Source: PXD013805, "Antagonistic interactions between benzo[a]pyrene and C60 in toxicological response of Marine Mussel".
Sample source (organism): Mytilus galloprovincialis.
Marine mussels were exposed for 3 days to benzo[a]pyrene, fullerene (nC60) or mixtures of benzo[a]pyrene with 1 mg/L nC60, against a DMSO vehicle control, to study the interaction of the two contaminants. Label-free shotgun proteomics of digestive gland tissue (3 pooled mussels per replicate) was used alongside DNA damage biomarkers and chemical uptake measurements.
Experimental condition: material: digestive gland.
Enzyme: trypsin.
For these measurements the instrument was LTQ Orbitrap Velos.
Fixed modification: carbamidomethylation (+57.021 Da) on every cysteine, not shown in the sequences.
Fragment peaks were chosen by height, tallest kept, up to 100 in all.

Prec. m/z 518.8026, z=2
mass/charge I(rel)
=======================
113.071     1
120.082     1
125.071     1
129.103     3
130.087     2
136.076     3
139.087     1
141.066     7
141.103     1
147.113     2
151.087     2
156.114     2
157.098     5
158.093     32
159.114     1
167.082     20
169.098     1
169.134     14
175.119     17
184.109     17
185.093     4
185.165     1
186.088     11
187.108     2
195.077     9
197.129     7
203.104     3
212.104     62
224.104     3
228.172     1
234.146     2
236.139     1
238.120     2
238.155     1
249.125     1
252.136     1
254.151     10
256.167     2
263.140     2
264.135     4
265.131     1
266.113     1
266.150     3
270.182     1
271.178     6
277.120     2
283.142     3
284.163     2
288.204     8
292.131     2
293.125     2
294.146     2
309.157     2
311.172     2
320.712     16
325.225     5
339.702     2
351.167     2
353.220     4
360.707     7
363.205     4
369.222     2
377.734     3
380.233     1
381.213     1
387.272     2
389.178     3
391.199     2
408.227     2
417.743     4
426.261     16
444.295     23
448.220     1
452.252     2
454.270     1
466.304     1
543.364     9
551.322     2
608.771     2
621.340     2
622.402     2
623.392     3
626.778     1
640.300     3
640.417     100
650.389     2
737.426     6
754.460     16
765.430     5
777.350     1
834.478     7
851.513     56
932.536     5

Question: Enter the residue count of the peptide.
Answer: Number of residues: 10.

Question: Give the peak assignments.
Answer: y_1 (175.12), y_2 (288.20), y_3 (387.27), y_4 (444.30), y_5 (543.36), y_6 (640.42), y_6++ (320.71), y_7 (754.46), y_7++ (377.73), y_8 (851.51), y_8++ (426.26), b_2 (186.09), b_3 (283.14), y_2-NH3 (271.18), y_6-NH3 (623.39), y_7-NH3++ (369.22), y_8-NH3++ (417.74), b_3-H2O (265.13), b_3-NH3 (266.11), a_2 (158.09), int(VG-CO) (129.10), int(AP-CO) (141.10), int(VG) (157.10), int(AP) (169.10), int(PV-CO) (169.13), int(PN-CO) (184.11), int(PV) (197.13), int(PN) (212.10), int(PVG) (254.15), int(VGV) (256.17), int(GVL) (270.18), int(PNP) (309.16), int(NPV) (311.17), int(PVGV) (353.22), int(PNPV) (408.23), int(PVGVL) (466.30)

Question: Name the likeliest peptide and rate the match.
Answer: NAPNPVGVLR
Conf.: 0.99

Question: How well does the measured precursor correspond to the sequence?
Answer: Calc. m/z 518.7985, error +7.8 ppm.

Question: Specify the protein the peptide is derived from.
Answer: Xanthine dehydrogenase/oxidase (MGAL_10B071806, A0A8B6E8Z4), residues 1252 to 1261; number of other genes with the same peptide: 2.

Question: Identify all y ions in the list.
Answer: y1, y2, y3, y4, y5, y6, y7 and y8.